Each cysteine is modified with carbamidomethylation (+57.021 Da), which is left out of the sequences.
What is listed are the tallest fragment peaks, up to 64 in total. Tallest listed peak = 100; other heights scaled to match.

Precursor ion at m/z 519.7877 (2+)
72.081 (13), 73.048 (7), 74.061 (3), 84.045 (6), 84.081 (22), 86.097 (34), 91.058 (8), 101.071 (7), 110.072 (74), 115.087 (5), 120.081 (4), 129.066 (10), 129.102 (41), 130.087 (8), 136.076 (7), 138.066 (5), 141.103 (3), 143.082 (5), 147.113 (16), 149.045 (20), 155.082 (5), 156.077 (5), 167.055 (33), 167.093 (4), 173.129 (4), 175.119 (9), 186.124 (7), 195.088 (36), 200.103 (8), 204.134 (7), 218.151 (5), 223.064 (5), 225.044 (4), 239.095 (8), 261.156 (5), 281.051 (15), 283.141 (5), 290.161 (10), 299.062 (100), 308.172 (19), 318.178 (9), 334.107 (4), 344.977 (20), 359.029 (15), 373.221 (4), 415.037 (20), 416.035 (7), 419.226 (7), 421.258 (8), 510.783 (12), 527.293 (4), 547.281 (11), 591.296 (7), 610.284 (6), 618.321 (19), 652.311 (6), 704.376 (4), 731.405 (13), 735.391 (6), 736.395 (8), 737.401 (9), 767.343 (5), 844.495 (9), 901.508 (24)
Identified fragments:
y1	147.11
y2	204.13
y3	261.16
y4	318.18
y5	419.23
y7	547.28
y8	618.32
y9	731.41
y10	844.50
y11	901.51
b2	195.09
b3	308.17
b4	421.26
y1-H2O	129.10
y1-NH3	130.09
y2-H2O	186.12
b3-H2O	290.16
a2	167.09
parent-H2O++	510.78
AGA internal	200.10
T immonium	74.06
K-NH3 immonium	84.08
L/I immonium	86.10
H immonium	110.07
Peptide matches: {"HGLIAGATGGGK": "confident"}
Monoisotopic mass: 1037.5618 Da | Precursor mass error: -0.9 ppm | Intensity explained: 49% | Cleavages seen: 10 of 11 | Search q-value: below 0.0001 | Measured neutral mass: 1037.561 Da

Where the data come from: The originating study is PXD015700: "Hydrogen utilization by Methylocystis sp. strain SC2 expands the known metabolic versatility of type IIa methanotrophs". This one is from Methylocystis hydrogenophila. The sample: strain: SC2; material: cells. Digestion: trypsin. Instrument | Q Exactive.